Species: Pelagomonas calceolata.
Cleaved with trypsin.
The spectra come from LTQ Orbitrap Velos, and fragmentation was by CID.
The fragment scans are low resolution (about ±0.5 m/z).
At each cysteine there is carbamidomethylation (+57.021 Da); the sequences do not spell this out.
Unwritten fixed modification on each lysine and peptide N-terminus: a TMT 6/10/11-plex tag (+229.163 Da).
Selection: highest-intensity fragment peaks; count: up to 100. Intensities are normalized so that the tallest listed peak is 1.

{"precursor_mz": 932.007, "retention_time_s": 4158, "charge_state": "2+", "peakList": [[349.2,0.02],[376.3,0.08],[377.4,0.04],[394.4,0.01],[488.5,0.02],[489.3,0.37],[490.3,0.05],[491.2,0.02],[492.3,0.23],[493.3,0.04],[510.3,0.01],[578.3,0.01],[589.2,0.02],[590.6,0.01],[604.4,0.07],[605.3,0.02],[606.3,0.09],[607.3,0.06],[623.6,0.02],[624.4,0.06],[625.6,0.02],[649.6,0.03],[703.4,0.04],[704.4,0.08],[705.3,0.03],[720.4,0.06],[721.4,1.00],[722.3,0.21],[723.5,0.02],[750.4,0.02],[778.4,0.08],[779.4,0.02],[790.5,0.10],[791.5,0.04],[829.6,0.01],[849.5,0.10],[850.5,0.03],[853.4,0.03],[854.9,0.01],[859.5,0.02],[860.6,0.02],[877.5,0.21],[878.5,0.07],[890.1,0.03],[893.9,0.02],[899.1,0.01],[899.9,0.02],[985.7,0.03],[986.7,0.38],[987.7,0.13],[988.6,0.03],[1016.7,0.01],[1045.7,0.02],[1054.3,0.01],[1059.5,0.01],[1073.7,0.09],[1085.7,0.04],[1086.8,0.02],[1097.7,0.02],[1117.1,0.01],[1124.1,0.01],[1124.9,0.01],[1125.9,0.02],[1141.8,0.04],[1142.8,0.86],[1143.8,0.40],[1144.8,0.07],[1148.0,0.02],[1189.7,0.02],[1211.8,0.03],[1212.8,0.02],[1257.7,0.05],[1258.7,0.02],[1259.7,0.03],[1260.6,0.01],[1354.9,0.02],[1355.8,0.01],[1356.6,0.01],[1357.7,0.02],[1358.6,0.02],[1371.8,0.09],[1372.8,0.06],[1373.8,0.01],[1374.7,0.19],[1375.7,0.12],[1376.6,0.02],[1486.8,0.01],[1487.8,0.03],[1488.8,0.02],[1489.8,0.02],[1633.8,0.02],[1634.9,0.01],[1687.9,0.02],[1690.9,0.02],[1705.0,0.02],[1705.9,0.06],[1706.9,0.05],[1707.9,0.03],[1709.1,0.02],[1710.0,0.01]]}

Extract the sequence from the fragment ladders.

Converting the precursor at m/z 932.007 (2+) to neutral mass gives 1861.999 Da.

In the y series, reading runs from the C-terminus and begins at water plus a proton (19.018):
y1 376.3: +357.3 = K(+229.16)
y2 489.3: +113.0 = L/I
y3 604.4: +115.1 = D
y4 790.5: +186.1 = W
y6 986.7: +196.2 = a mass that would fit P + V
y7 1085.7: +99.0 = V
y8 1142.8: +57.1 = G
y9 1257.7: +114.9 = D
y10 1371.8: +114.1 = N
Taking the last y ion from MH+ leaves 491.2 = a mass that would fit D + F, or D + M(+15.99), or M + M, or V + Y, after taking off the terminal +229.16

Starting from a proton (1.007), the b series reads from the N-terminus:
b2 492.3: +491.3 = a mass that would fit D + F, or D + M(+15.99), or M + M, or V + Y, after taking off the terminal +229.16
b3 606.3: +114.0 = N
b4 721.4: +115.1 = D
b5 778.4: +57.0 = G
b6 877.5: +99.1 = V
b8 1073.7: +196.2 = a mass that would fit P + V
b9 1259.7: +186.0 = W
b10 1374.7: +115.0 = D
b11 1487.8: +113.1 = L/I
Going from the last b ion to the whole peptide (MH+ minus water): 357.2 = K(+229.16)

These singly charged ions give only part of the sequence: <gap 491.3>NDGV<gap 196.2>WDLK. L is written for L/I.

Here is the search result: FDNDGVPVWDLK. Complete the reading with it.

- [+229.1629]-FD: calculated 491.258, observed 491.3
- PV: calculated 196.121, observed 196.2
The whole peptide comes to 1861.998 Da, against 1861.999 measured.

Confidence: high, 99%
Interpreted peaks:
376.3,y1 +K
489.3,y2 +L
604.4,y3 +D
790.5,y4 +W
986.7,y6 +PV
1085.7,y7 +V
1142.8,y8 +G
1257.7,y9 +D
1371.8,y10 +N
492.3,b2 +FD
606.3,b3 +N
721.4,b4 +D
778.4,b5 +G
877.5,b6 +V
1073.7,b8 +PV
1259.7,b9 +W
1374.7,b10 +D
1487.8,b11 +L
703.4,b4-H2O
704.4,b4-NH3
1357.7,b10-NH3
750.4,a5
849.5,a6
490.3,y2 M+1
493.3,b2 M+1
605.3,y3 M+1
705.3,b4-NH3 M+1
722.3,b4 M+1
779.4,b5 M+1
791.5,y4 M+1
878.5,b6 M+1
987.7,y6 M+1
1086.8,y7 M+1
1143.8,y8 M+1
1258.7,y9 M+1
1260.6,b9 M+1
1358.6,b10-NH3 M+1
1372.8,y10 M+1
1375.7,b10 M+1
1488.8,b11 M+1